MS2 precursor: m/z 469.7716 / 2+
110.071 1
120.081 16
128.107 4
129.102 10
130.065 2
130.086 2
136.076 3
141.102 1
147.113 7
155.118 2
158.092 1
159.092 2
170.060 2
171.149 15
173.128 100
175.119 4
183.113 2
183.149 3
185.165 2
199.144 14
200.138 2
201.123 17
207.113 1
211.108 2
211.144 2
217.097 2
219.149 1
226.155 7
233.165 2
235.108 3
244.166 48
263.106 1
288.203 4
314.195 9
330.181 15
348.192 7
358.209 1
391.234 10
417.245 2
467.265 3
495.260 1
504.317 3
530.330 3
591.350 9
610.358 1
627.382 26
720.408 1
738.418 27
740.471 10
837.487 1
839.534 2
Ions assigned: 147.113 = y(1), 244.166 = y(2), 391.234 = y(3), 504.317 = y(4), 591.350 = y(5), 738.418 = y(6), 837.487 = y(7), 201.123 = b(2), 348.192 = b(3), 129.102 = y(1)-H2O, 130.086 = y(1)-NH3, 226.155 = y(2)-H2O, 720.408 = y(6)-H2O, 183.113 = b(2)-H2O, 330.181 = b(3)-H2O, 173.128 = a(2), 207.113 = int FS-CO, 217.097 = int FS-H2O, 235.108 = int FS, 495.260 = int FSLF, 120.081 = imm(F)
Plausible peptides:
  TVFSLFPK, 0.99
PTMs: none
Elemental formula: C47H71N9O11
Monoisotopic mass: 937.5273 Da
Error: +1.4 ppm
Matched intensity: 69%
Bonds covered: 7 of 7
Looks chimeric with: VVLPIELR [z=2] - 175.119 = y(1), 199.144 = b(2), 288.203 = y(2), 417.245 = y(3), 530.330 = y(4), 627.382 = y(5), 740.471 = y(6), 839.534 = y(7)

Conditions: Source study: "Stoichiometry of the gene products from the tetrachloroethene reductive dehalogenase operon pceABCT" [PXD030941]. Taxon: Dehalobacter restrictus. Digestion of the proteins employed trypsin. The measurements used Orbitrap Exploris 480 as the mass spectrometer and HCD for fragmentation.